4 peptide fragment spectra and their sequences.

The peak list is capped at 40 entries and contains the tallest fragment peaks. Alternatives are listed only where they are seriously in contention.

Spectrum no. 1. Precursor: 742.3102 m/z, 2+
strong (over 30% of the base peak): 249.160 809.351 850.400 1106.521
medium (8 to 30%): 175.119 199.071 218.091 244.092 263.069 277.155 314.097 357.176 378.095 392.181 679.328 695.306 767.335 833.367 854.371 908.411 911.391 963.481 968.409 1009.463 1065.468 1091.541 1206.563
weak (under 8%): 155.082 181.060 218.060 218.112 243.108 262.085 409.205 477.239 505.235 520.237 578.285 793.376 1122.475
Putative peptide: M(+15.99)DDPTVNW(+3.99)SNER (high, 90%)
Ions assigned:
175.12,y1
199.07,b2-CH4SO
263.07,b2
314.10,b3-CH4SO
378.10,b3
505.24,y4
695.31,y5
809.35,y6
1009.46,y8
1106.52,y9

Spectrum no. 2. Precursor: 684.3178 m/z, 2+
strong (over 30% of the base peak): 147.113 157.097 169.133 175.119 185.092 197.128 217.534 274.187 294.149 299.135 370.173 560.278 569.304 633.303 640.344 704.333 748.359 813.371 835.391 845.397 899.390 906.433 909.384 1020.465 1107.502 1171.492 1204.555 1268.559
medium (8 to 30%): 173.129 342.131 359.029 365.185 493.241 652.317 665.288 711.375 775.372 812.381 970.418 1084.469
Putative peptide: VPSNASW(+3.99)EQAM(+15.99)K (high, 85%)
Ions assigned:
147.11,y1
169.13,a2
197.13,b2
294.15,y2
299.14,internal-PSN
365.19,y3
370.17,internal-PSNA
493.24,y4
652.32,parent-CH4SO^2
748.36,y6-CH4SO
835.39,y7-CH4SO
899.39,y7
906.43,y8-CH4SO
970.42,y8
1020.47,y9-CH4SO
1084.47,y9
1107.50,y10-CH4SO
1171.49,y10
1204.56,y11-CH4SO
1268.56,y11

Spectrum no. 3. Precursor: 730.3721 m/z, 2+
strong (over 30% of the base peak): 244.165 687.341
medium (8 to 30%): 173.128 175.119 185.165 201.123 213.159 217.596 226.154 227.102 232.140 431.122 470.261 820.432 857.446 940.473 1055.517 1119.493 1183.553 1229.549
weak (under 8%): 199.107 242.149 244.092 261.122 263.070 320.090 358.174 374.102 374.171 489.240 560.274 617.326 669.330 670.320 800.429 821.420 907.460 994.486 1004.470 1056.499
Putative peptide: VLQDM(+15.99)GLPTGAEGR (high, 90%)
Ions assigned:
175.12,y1
185.17,a2
199.11,internal-PT
213.16,b2
232.14,y2
242.15,internal-LQ
244.09,internal-QD
263.07,internal-DM(+15.99)
320.09,internal-DM(+15.99)G
489.24,y5
669.33,y7-H2O
670.32,y7-NH3
687.34,y7
800.43,y8
857.45,y9
1004.47,y10
1229.55,y12-H2O

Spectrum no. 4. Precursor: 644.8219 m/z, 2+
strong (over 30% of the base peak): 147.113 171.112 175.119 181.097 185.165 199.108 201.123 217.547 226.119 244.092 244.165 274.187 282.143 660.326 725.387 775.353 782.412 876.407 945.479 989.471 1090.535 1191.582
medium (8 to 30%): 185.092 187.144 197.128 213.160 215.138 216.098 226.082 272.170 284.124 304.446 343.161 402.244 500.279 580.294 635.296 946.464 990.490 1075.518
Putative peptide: PTTLTDEEINR (very high, 99%)
Ions assigned:
171.11,a2
175.12,y1
181.10,b2-H2O
199.11,b2
282.14,b3-H2O
402.24,y3
660.33,y5
775.35,y6
876.41,y7
989.47,y8
1090.54,y9
1191.58,y10

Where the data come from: The biological material was derived from Homo sapiens. The peptides come from proteins digested with trypsin. The mass spectrometer used for acquisition was Q Exactive HF. Charge deconvolution was applied to those fragments whose charge was readable.